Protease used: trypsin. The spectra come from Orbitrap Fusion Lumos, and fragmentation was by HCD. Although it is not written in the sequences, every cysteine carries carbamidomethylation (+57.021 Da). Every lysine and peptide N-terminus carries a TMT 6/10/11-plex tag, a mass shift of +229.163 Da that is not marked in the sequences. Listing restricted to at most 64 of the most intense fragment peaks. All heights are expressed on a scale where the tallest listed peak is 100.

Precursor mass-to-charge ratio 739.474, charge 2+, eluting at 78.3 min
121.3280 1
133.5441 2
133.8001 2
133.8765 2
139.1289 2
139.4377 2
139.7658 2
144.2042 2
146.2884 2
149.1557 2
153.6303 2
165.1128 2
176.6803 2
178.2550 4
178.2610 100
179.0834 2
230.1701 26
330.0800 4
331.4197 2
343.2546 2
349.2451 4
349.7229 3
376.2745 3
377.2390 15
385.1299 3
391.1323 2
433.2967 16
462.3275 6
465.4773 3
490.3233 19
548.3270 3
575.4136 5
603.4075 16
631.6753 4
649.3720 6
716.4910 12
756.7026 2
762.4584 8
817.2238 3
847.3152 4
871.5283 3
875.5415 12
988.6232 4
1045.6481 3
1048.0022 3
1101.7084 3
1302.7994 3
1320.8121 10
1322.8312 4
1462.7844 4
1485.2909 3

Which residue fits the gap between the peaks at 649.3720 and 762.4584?
Taking the difference yields 113.0864, in agreement with leucine or isoleucine (L/I), residue mass 113.0841.

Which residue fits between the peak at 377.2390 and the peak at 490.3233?
The gap amounts to 113.0843; the matching residue is leucine or isoleucine (L/I) at residue mass 113.0841.

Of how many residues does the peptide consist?
The peptide is 9 residues long.

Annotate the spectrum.
376.2745 y1, 433.2967 y2, 548.3270 y3, 649.3720 y4, 762.4584 y5, 875.5415 y6, 988.6232 y7, 1101.7084 y8, 377.2390 b1, 490.3233 b2, 603.4075 b3, 716.4910 b4, 1045.6481 b7, 349.2451 a1, 462.3275 a2, 575.4136 a3, 230.1701 cleaved tag

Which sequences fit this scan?
FLILLTDGK
Assignment confidence: 99%

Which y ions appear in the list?
y1, y2, y3, y4, y5, y6, y7 and y8.

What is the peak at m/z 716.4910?
m/z 716.4910 is assigned as b4, that is, the first 4 residues (FLIL), charge 1+.

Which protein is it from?
Collagen alpha-5(VI) chain (I79_003253, G3GZJ0), residues 2292 to 2300; it is shared, with other genes numbering 3.

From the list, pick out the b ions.
b1, b2, b3, b4 and b7.